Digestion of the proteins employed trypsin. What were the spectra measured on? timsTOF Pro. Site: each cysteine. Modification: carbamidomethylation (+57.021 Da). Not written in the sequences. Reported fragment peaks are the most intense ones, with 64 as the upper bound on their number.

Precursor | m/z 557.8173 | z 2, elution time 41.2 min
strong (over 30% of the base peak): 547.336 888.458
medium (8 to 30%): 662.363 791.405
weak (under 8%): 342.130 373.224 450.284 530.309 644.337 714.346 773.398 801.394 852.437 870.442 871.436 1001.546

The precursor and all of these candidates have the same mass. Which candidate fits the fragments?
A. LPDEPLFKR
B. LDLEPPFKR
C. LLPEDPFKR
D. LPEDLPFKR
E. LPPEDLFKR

C: LLPEDPFKR. Matched ions (b and y): 2 for A, 3 for B, 6 for C, 3 for D and 2 for E.

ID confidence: 0.99
What each peak is:
342.13  PED internal
373.22  PFK internal
450.28  y3
530.31  y4-NH3
547.34  y4
662.36  y5
714.35  PEDPFK internal
773.40  y6-H2O
791.41  y6
870.44  y7-H2O
871.44  y7-NH3
888.46  y7
1001.55  y8